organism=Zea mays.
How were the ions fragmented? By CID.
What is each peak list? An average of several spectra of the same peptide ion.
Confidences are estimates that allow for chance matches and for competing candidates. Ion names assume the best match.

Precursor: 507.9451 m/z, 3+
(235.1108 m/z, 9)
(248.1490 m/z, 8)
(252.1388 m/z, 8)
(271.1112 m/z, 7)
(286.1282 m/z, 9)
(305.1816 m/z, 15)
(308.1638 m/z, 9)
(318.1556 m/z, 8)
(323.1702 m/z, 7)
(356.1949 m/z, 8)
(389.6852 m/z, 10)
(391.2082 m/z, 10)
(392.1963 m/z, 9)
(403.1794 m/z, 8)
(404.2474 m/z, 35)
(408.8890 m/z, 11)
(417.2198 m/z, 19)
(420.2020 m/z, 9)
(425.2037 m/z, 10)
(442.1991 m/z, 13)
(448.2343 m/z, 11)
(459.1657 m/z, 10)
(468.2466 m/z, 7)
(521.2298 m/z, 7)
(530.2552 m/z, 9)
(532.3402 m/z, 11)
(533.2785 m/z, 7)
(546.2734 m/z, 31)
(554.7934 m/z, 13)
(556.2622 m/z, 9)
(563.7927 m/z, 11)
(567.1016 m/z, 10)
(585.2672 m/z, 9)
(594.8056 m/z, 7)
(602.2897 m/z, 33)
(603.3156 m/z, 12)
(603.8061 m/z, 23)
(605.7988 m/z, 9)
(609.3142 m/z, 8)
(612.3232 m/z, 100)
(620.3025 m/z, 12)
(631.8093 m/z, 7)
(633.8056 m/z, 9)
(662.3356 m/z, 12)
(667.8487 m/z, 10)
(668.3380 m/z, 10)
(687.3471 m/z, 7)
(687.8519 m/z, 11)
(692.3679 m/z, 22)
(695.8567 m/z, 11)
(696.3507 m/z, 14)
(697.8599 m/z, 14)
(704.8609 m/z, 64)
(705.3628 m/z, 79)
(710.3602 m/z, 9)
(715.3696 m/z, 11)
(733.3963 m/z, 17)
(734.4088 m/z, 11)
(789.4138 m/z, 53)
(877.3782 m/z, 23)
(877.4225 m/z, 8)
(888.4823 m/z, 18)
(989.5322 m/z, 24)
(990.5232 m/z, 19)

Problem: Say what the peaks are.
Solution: 305.1816 -> y3 +TGK; 404.2474 -> y4 +V; 532.3402 -> y5 +K; 692.3679 -> y6 +C(+57.02); 789.4138 -> y7 +P; 888.4823 -> y8 +V; 989.5322 -> y9 +T; 563.7927 -> y10(2+) +H; 612.3232 -> y11(2+) +P; 704.8609 -> y13(2+) +GQ; 533.2785 -> b5; 733.3963 -> b7 +TV; 609.3142 -> b11(2+); 554.7934 -> y10-H2O(2+); 603.3156 -> y11-H2O(2+); 603.8061 -> y11-NH3(2+); 667.8487 -> y12-NH3(2+); 695.8567 -> y13-H2O(2+); 696.3507 -> y13-NH3(2+); 715.3696 -> b7-H2O; 705.3628 -> y13(2+) M+1; 734.4088 -> b7 M+1; 990.5232 -> y9 M+1

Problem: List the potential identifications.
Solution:
* IGQPHTVPC(+57.02)KVTGK (99%)

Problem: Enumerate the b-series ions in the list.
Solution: b5, b7 and b11.